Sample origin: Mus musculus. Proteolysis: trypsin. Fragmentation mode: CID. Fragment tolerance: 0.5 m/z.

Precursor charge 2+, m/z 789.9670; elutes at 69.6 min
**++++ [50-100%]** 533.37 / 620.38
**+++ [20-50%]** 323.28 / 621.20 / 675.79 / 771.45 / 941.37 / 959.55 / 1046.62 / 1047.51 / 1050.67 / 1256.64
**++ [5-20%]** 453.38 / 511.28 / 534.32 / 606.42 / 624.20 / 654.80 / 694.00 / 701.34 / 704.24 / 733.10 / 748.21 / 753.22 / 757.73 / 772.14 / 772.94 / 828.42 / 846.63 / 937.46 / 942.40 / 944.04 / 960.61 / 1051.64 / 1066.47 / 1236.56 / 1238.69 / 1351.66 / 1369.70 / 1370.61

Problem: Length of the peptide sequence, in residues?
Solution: It contains 16 residues.

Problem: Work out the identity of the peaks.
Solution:
m/z 323.28: y3 +LGK[Label:13C(6)]
m/z 533.37: y5 +PI
m/z 620.38: y6 +S
m/z 937.46: y9 +M[Oxidation]GL
m/z 1050.67: y10 +I
m/z 959.55: b10
m/z 1046.62: b11 +S
m/z 1256.64: b13 +PI
m/z 1369.70: b14 +L
m/z 511.28: b6-H2O
m/z 771.45: b8-H2O
m/z 828.42: b9-H2O
m/z 1238.69: b13-H2O
m/z 1351.66: b14-H2O
m/z 534.32: y5 isotope
m/z 621.20: y6 isotope
m/z 960.61: b10 isotope
m/z 1051.64: y10 isotope

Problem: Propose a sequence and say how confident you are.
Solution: SALASVIM[Oxidation]GLSPILGK[Label:13C(6)]
Probability correct: 99%
Other contenders: none found